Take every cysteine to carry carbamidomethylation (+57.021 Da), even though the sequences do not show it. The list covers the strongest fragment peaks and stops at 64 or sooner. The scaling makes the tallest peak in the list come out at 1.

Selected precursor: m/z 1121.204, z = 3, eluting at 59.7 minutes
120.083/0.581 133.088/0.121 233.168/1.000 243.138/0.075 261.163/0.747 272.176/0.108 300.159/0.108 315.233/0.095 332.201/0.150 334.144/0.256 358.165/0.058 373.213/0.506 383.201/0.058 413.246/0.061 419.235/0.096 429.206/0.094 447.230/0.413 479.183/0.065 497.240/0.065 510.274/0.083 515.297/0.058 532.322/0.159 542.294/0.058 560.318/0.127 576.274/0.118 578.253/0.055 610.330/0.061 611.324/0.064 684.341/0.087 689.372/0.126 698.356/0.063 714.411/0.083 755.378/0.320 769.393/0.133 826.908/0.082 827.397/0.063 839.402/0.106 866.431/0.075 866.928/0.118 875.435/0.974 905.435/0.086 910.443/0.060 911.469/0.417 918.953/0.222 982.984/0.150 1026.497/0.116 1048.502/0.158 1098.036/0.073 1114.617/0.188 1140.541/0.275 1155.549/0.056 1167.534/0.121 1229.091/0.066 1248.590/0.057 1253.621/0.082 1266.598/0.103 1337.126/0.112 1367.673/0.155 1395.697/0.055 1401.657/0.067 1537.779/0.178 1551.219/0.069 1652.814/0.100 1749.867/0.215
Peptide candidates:
1. LFADLETDFDVMGASPN(+0.98)GININDGVGSTHPEK (secure, 99%)
Molecular formula: C145H221N37O53S; Calculated monoisotopic mass: 3360.5456 Da; Source protein: Phosphoglucosamine mutase (glmM, A0AAW9JVI3); Residues: 195-226; Order not fixed by the main ion series: L1-F2, T7-D8, G13-A14, G18-I19, G24-V25, P30-K32
Explained peaks: F immonium at 120.08, a2 at 233.17, int. LE at 243.14, b2 at 261.16, int. ADL at 300.16, b3 at 332.20, int. FAD at 334.14, int. DLE at 358.17, y3 at 373.21, a4 at 419.24, int. ADLE at 429.21, b4 at 447.23, int. TDFD at 479.18, int. PN(+0.98)GIN at 497.24, y4 at 510.27, a5 at 532.32, b5 at 560.32, int. PN(+0.98)GINI at 610.33, y5 at 611.32, y13^2 at 684.34, y6 at 698.36, y7 at 755.38, y15^2 at 769.39, y16^2 at 826.91, y17-H2O^2 at 866.43, y17-NH3^2 at 866.93, y17^2 at 875.44, b8 at 905.44, y18-NH3^2 at 910.44, y9 at 911.47, y18^2 at 918.95, y20^2 at 982.98, y10 at 1026.50, y21^2 at 1048.50, y22^2 at 1098.04, y11 at 1140.54, y23^2 at 1155.55, b10 at 1167.53, y24^2 at 1229.09, b11-H2O at 1248.59, y12 at 1253.62, b11 at 1266.60, y26^2 at 1337.13, y13 at 1367.67, y27^2 at 1401.66, y15 at 1537.78, y30^2 at 1551.22, y16 at 1652.81, y17 at 1749.87

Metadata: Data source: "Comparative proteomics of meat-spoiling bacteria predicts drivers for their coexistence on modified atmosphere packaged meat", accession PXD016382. Experimental condition: material: bacterial cells; medium: meat simulation medium; time: exponential growth phase. The peptides result from digestion with trypsin. Run on Q Exactive HF-X, fragmented with HCD.